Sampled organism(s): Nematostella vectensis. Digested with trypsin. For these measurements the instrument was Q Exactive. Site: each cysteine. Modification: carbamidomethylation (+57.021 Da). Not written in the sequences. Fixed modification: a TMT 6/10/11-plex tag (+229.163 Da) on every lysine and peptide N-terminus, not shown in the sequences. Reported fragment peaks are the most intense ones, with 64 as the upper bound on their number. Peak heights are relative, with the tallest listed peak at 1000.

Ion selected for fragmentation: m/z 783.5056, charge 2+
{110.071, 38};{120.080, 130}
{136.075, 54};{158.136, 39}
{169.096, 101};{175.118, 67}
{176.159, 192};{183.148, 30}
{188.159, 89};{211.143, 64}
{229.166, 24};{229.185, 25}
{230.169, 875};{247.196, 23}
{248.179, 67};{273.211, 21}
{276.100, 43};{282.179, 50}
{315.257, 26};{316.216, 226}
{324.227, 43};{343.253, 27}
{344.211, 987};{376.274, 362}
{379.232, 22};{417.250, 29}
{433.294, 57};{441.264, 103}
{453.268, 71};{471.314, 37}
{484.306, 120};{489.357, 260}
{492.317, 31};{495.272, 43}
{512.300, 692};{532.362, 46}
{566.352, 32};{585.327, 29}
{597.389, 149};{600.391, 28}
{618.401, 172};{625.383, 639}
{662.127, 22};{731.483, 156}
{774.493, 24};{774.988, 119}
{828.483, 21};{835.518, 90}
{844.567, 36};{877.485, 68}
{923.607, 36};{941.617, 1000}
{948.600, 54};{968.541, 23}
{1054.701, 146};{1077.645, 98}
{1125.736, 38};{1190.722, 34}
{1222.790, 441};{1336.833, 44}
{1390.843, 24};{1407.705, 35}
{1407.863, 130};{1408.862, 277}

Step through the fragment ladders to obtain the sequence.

Precursor m/z 783.5056, charge 2+, neutral mass 1564.997 Da.

From a start of water plus a proton (19.018), the y ions read from the C-terminal end:
y1 376.274: +357.256 = K(+229.16)
y2 489.357: +113.083 = L/I
y3 618.401: +129.044 = E
y4 731.483: +113.082 = L/I
y5 844.567: +113.084 = L/I
y6 941.617: +97.050 = P
y7 1054.701: +113.084 = L/I
y8 1125.736: +71.035 = A
y9 1222.790: +97.054 = P
Spacing between the final y ion and MH+: 343.21 = N with the terminal +229.16

From a start of one proton (1.007), the b ions read from the N-terminal end:
b1 344.211: +343.204 = N with the terminal +229.16
b2 441.264: +97.053 = P
b3 512.300: +71.036 = A
b4 625.383: +113.083 = L/I
b6 835.518: +210.135 = maybe L/I + P; order not shown
b7 948.600: +113.082 = L/I
b8 1077.645: +129.045 = E
b9 1190.722: +113.077 = L/I
Step from the final b ion to the whole peptide (MH+ - H2O): 357.27 = K(+229.16)

The peptide assignment is NPALPLLELK, for which the calculated mass is 1564.996 Da. Telling L from I takes more than these masses.

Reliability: 99%
Peak assignments: internal PA 169.096, internal LP-CO 183.148, internal LP 211.143, tag ion 230.169, internal PAL 282.179, a_1 316.216, internal LPL 324.227, b_1 344.211, y_1 376.274, internal PALP 379.232, b_2 441.264, internal PLLE 453.268, y_6 2+ 471.314, a_3 484.306, y_2 489.357, internal PALPL 492.317, b_3-NH3 495.272, b_3 512.300, internal PLLEL 566.352, a_4 597.389, y_3-H2O 600.391, y_3 618.401, b_4 625.383, y_4 731.483, p-H2O 2+ 774.493, p-NH3 2+ 774.988, b_6 835.518, y_5 844.567, y_6-H2O 923.607, y_6 941.617, b_7 948.600, y_7 1054.701, b_8 1077.645, y_8 1125.736, b_9 1190.722, y_9 1222.790